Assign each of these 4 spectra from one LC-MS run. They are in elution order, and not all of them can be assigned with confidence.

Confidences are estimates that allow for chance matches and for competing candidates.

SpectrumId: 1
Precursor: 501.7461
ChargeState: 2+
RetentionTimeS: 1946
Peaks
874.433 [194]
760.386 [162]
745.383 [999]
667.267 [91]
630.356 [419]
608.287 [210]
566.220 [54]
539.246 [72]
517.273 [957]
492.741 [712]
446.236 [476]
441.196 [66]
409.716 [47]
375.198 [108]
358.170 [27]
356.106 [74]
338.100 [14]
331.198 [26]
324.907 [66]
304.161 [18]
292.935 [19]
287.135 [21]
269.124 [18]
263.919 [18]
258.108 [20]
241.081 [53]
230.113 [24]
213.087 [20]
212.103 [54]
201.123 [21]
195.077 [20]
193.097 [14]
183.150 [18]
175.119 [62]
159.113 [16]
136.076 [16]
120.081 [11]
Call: QEDLAAAER 0.99
Fragment matches:
y1 +R: 175.12
y2 +E: 304.16
y3 +A: 375.20
y4 +A: 446.24
y5 +A: 517.27
y6 +L: 630.36
y7 +D: 745.38
y8 +E: 874.43
b2 +QE: 258.11
y2-NH3: 287.14
y3-NH3: 358.17
b2-NH3: 241.08
b3-NH3: 356.11
b5-H2O: 539.25
a2: 230.11
p-H2O^2: 492.74

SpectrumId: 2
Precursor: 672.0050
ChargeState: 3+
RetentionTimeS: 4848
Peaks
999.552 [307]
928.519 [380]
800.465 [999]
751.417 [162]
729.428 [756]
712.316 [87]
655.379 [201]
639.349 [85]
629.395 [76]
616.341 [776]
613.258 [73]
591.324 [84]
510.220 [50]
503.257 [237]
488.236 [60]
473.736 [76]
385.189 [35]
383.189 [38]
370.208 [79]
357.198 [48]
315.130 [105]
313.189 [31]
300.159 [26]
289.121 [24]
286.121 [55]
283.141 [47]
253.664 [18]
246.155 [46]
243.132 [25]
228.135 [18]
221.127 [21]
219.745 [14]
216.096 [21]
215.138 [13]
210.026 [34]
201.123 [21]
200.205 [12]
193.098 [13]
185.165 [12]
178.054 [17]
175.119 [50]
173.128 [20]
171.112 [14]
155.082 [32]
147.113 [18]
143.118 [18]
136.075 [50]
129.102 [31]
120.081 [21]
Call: GPMVSAQESQAQAILQQ(deam)AR 0.55; GPMVSAQESQAQAILQ(deam)QAR 0.40
Fragment matches (first sequence):
y1 +R: 175.12
y2 +A: 246.16
y4 +QQ(deam): 503.26
y5 +L: 616.34
y6 +I: 729.43
y7 +A: 800.47
y8 +Q: 928.52
y9 +A: 999.55
b2 +GP: 155.08
b3 +M: 286.12
b4 +V: 385.19
y5-NH3^2: 300.16
a4: 357.20
internal SQ: 216.10
internal QAI: 313.19

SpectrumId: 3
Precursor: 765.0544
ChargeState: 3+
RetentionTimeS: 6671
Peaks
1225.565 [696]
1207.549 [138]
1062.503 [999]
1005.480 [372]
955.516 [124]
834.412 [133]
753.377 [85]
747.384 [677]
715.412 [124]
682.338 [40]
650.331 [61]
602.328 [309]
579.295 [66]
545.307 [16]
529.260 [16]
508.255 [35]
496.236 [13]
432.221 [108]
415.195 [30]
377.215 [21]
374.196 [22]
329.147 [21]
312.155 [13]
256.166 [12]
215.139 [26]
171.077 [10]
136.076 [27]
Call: EISLQEALAIYGGNSPAAMTTR 0.90
Fragment matches:
y3 +TTR: 377.22
y4 +M: 508.26
y5 +A: 579.30
y6 +A: 650.33
y7 +P: 747.38
y7^2: 374.20
y8 +S: 834.41
y10 +GN: 1005.48
y11 +G: 1062.50
y12 +Y: 1225.57
b9: 955.52
y12-H2O: 1207.55
b3-H2O: 312.16
b6-H2O: 682.34
b7-H2O: 753.38
a2: 215.14
internal ALA: 256.17
internal QEA: 329.15
imm(Y): 136.08

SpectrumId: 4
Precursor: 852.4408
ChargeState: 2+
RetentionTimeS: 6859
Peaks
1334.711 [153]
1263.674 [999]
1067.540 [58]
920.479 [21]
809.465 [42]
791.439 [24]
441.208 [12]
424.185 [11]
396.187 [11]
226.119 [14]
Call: SGPQAPVFEFVEQLR 0.90
Fragment matches:
y6: 791.44
y7 +E: 920.48
y8 +F: 1067.54
y10 +PV: 1263.67
y11 +A: 1334.71
b5: 441.21
b5-NH3: 424.19
internal PQ: 226.12

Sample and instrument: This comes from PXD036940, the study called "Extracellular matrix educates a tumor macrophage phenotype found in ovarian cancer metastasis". organism=Homo sapiens. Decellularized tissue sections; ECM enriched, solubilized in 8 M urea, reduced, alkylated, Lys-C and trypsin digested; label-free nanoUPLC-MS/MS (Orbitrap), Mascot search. Digestion protease: trypsin. For these measurements the instrument was Q Exactive.